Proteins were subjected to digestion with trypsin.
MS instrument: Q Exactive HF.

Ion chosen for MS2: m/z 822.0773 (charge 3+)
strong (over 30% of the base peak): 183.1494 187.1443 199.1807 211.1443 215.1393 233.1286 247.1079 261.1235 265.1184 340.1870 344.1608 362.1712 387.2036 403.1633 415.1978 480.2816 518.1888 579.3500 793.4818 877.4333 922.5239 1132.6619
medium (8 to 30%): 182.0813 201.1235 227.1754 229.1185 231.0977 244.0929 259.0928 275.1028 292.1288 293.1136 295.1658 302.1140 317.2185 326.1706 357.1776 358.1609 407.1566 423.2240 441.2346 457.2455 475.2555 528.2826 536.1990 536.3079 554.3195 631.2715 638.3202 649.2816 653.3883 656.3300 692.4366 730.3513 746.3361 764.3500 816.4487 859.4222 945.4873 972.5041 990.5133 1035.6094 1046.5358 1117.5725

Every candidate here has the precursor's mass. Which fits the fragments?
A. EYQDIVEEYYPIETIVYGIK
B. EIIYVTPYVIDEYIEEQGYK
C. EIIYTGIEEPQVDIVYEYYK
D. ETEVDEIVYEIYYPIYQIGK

Selected: A, EYQDIVEEYYPIETIVYGIK. Matched b and y ions per candidate: 11 for A, 1 for B, 0 for C and 3 for D.

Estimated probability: 99%
Annotated peaks:
y3 +GIK	317.22
y4 +Y	480.28
y5 +V	579.35
y6 +I	692.44
y7 +T	793.48
y8 +E	922.52
y9 +I	1035.61
y10 +P	1132.66
b2 +EY	293.11
b4 +QD	536.20
b5 +I	649.28
b2-18	275.10
b3-18	403.16
b4-18	518.19
b5-18	631.27
a2	265.12
int PIE	340.19
int QDI	357.18
int VEE	358.16
int YQD	407.16
int PIET	441.23
int PIETI	554.32
int PIETIV	653.39